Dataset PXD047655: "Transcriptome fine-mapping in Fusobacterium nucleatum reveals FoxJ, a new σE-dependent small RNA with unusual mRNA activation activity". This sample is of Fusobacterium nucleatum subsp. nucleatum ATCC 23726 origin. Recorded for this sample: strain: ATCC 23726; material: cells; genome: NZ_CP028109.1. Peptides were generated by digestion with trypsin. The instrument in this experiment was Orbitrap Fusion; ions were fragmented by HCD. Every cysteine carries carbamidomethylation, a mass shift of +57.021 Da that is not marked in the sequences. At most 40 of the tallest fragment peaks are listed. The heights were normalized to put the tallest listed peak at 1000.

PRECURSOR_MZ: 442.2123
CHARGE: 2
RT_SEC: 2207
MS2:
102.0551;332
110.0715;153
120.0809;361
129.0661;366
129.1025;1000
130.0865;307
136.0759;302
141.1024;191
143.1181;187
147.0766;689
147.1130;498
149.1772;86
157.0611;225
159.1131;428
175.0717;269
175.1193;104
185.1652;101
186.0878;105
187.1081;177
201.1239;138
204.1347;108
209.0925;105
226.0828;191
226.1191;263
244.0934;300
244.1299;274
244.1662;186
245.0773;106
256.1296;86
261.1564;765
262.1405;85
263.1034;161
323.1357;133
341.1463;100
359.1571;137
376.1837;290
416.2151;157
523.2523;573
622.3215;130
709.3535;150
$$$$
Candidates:
  SSSVFDNK 0.99
Modifications: none; Molecular formula: C37H58N10O15; Theoretical neutral mass: 882.4083 Da; Precursor mass error: +2.0 ppm; Share of listed intensity explained: 65%; Protein match: DNA integrity scanning protein DisA (disA, Q8RGW9); Residues: 273-280; Neutral mass: 882.410 Da
Annotation: 120.0809 immonium F, 129.1025 y1-H2O, 130.0865 y1-NH3, 147.0766 a2, 147.1130 y1, 157.0611 b2-H2O, 159.1131 internal-SV-CO, 175.0717 b2, 187.1081 internal-SV, 244.0934 b3-H2O, 244.1299 y2-NH3, 261.1564 y2, 263.1034 internal-FD, 359.1571 y3-NH3, 376.1837 y3, 523.2523 y4, 622.3215 y5, 709.3535 y6